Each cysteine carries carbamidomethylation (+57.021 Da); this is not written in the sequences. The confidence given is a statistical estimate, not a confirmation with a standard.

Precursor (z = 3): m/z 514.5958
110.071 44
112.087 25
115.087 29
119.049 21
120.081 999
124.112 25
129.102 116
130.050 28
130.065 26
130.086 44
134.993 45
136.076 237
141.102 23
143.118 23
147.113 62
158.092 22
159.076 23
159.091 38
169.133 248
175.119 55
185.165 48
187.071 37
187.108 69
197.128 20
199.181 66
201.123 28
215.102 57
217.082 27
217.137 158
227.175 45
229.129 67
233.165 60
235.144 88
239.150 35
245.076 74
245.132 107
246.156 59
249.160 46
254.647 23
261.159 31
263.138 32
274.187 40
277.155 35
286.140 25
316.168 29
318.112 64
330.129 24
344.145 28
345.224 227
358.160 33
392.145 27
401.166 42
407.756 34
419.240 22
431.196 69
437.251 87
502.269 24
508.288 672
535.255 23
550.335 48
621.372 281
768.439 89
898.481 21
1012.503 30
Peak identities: 246.156 y2 +RA | 345.224 y3 +V | 508.288 y4 +Y | 254.647 y4^2+ | 621.372 y5 +L | 768.439 y6 +F | 1012.503 y8 +DE | 245.132 b2 +LM | 316.168 b3 +A | 431.196 b4 +D | 229.129 y2-NH3 | 217.137 a2 | 159.076 int AD-CO | 187.071 int AD | 187.108 int DV-CO | 215.102 int DV | 217.082 int DE-CO | 233.165 int FL-CO | 235.144 int YV-CO | 245.076 int DE | 249.160 int LY-CO | 261.159 int FL | 263.138 int YV | 277.155 int LY | 286.140 int ADV | 318.112 int MAD | 330.129 int DVD | 344.145 int VDE | 392.145 int DEF | 401.166 int ADVD | 419.240 int YVR | 112.087 Imm-R-NH3 | 120.081 Imm-F | 136.076 Imm-Y
Call: LMADVDEFLYVRA
Posterior probability: 99%
Could also be: nothing close
Mods: none; Elemental formula: C70H108N16O21S; Bond coverage: 9 of 12; Order taken from the database: L1-M2, D6-E7, R12-A13

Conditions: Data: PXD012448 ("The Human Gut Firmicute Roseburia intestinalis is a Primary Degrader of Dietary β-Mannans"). The sample comes from Roseburia intestinalis L1-82. The study asks how the gut Firmicute Roseburia intestinalis degrades dietary β-mannans. Cultures grown on YCFA with glucose or acetylated galactoglucomannan (AcGGM) as sole carbon source were compared by label-free proteomics of gel-fractionated proteins. Conditions of this sample: strain: L1-82; genome: PRJNA30005; medium: YCFA with 0.5% glucose; time: mid-exponential phase. The digesting enzyme was trypsin. Spectra from Q Exactive, fragmentation method HCD.